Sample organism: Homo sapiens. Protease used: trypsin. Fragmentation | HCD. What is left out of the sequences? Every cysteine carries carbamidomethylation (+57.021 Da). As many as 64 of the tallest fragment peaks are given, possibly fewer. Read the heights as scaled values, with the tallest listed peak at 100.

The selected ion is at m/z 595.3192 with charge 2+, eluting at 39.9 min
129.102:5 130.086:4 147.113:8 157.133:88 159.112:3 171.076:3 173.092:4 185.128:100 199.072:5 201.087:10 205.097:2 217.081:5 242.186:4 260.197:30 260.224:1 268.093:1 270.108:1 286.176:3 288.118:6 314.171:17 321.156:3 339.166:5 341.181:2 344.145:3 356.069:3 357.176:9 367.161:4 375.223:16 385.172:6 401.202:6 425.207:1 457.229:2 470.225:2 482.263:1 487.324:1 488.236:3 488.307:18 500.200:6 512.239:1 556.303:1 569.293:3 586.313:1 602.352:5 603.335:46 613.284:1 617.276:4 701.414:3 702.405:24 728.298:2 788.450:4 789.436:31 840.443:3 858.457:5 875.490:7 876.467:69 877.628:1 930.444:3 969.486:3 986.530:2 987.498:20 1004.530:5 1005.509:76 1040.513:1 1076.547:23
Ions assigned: 147.113 = y1 +K, 260.197 = y2 +L, 375.223 = y3 +N[Deamidated], 488.307 = y4 +L, 603.335 = y5 +D, 702.405 = y6 +V, 789.436 = y7 +S, 876.467 = y8 +S, 1005.509 = y9 +E, 1076.547 = y10 +A, 185.128 = b2 +LA, 314.171 = b3 +E, 401.202 = b4 +S, 488.236 = b5 +S, 930.444 = b9, 129.102 = y1-H2O, 130.086 = y1-NH3, 242.186 = y2-H2O, 858.457 = y8-H2O, 987.498 = y9-H2O, 470.225 = b5-H2O, 569.293 = b6-H2O, 157.133 = a2, 286.176 = a3, 586.313 = parent-H2O 2+, 173.092 = int(AE-CO), 199.072 = int(ES-H2O), 201.087 = int(AE), 217.081 = int(ES), 270.108 = int(AES-H2O), 288.118 = int(AES), 344.145 = int(DLN[Deamidated]), 457.229 = int(DLN[Deamidated]L)
Candidate: LAESSVDLN[Deamidated]LK (confident)
Modified residues: deamidation on N9; Molecular formula: C51H88N12O20; Precursor mass error: +0.1 ppm; Bonds covered: 10 of 10; Protein: Ubiquitin-like modifier-activating enzyme ATG7 (ATG7, O95352); Organism: Homo sapiens; Observed mass: 1188.624 Da